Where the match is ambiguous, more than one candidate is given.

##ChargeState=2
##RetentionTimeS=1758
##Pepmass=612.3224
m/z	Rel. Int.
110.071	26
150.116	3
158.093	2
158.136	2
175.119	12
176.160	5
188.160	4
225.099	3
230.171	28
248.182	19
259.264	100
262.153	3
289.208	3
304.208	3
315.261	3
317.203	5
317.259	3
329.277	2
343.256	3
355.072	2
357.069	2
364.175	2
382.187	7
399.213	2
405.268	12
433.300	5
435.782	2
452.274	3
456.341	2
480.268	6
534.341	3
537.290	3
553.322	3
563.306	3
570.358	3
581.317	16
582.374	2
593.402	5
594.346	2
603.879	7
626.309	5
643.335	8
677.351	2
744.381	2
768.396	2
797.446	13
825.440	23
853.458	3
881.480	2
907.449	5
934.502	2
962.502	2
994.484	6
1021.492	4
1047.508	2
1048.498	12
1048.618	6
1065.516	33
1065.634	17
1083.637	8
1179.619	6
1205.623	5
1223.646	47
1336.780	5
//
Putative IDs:
1. [TMT6plex]-SYTPFHSR (confidence 99%)
Precursor error: +0.4 ppm
Intensity explained: 42%
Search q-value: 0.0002
Measured neutral mass: 1222.630 Da
Ion assignments: 1223.65: prec | 230.17: cleaved tag | 110.07: Imm-H | 825.44: b5 | 581.32: b3 | 797.45: a5 | 175.12: y1 | 643.34: y5 | 382.19: y3-NH3 | 480.27: b2 | 626.31: y5-NH3 | 907.45: y7 | 317.20: b1 | 553.32: a3 | 563.31: b3-H2O | 289.21: a1 | 452.27: a2 | 262.15: y2 | 158.09: y1-NH3 | 399.21: y3 | 962.50: b6 | 744.38: y6 | 934.50: a6

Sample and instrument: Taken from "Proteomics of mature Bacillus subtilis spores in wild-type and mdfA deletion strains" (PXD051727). Organism: Bacillus subtilis PY79. Sample details: strain: PY79; material: mature spores; extract: high pH reversed-phase peptide fraction; fraction: 7. Digestion: trypsin. The mass spectrometer used for acquisition was Orbitrap Fusion.